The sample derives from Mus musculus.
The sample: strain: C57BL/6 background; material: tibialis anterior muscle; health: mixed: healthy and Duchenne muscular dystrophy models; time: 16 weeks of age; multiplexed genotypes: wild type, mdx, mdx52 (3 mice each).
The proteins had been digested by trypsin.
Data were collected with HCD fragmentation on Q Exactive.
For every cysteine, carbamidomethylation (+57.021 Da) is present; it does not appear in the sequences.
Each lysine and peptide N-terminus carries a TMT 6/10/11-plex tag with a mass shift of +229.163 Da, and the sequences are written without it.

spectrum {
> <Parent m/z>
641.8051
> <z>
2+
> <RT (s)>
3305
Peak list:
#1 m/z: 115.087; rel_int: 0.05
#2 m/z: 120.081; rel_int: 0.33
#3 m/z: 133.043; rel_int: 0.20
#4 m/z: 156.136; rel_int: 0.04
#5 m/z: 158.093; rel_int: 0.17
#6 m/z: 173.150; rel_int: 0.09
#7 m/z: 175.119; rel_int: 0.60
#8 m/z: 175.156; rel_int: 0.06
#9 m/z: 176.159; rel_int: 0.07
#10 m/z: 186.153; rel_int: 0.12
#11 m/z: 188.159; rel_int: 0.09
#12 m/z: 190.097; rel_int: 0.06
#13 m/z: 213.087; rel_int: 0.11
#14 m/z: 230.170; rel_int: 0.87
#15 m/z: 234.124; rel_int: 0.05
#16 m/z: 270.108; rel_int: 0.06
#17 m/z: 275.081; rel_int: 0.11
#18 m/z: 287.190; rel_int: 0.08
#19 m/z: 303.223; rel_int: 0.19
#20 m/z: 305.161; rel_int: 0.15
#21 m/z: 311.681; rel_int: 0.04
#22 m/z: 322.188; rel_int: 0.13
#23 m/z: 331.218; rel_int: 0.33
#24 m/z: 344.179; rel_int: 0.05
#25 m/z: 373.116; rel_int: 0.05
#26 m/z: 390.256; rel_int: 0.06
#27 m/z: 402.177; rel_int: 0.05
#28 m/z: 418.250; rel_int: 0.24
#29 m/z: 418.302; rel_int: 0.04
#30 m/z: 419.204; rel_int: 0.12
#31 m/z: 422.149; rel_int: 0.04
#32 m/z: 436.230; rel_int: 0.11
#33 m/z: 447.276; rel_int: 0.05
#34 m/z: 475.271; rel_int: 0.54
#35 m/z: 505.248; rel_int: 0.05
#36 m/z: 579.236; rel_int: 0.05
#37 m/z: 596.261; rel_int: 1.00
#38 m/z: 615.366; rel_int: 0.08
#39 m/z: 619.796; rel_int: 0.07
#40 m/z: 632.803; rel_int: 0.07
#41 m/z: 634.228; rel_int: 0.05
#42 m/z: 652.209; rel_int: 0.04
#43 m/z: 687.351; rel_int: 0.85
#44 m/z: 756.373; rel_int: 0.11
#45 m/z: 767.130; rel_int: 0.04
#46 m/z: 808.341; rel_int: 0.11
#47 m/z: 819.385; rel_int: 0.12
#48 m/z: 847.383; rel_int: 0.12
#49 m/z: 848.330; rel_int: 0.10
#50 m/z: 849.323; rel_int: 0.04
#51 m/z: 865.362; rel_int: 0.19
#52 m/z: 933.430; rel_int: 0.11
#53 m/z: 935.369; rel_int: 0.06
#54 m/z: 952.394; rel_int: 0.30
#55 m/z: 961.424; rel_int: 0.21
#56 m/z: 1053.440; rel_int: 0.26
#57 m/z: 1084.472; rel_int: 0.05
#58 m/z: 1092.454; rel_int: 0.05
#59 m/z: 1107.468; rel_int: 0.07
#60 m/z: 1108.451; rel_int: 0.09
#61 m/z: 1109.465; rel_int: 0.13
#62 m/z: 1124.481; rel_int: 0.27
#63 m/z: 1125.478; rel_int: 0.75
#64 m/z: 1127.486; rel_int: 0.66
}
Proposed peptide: TSGPDCNFR - confident
Chemical formula: C50[13C]4H84N15[15N]O18S
Calculated monoisotopic mass: 1281.5975 Da
Share of listed intensity explained: 68%
From protein: Titin (Ttn, A2ASS6)
Measured neutral mass: 1281.596 Da
Ions assigned: 175.119 [y1] | 322.188 [y2] | 436.230 [y3] | 596.261 [y4] | 808.341 [y6] | 865.362 [y7] | 952.394 [y8] | 331.218 [b1] | 418.250 [b2] | 475.271 [b3] | 687.351 [b5] | 847.383 [b6] | 961.424 [b7] | 158.093 [y1-17] | 305.161 [y2-17] | 419.204 [y3-17] | 579.236 [y4-17] | 848.330 [y7-17] | 935.369 [y8-17] | 303.223 [a1] | 390.256 [a2] | 447.276 [a3] | 819.385 [a6] | 933.430 [a7] | 632.803 [precursor-18^2+] | 213.087 [int PD] | 270.108 [int GPD] | 275.081 [int CN] | 373.116 [int PDC] | 422.149 [int CNF] | 634.228 [int PDCNF] | 120.081 [imm. F] | 133.043 [imm. C(cam)] | 230.170 [tag ion] | 849.323 [y7-17 iso1]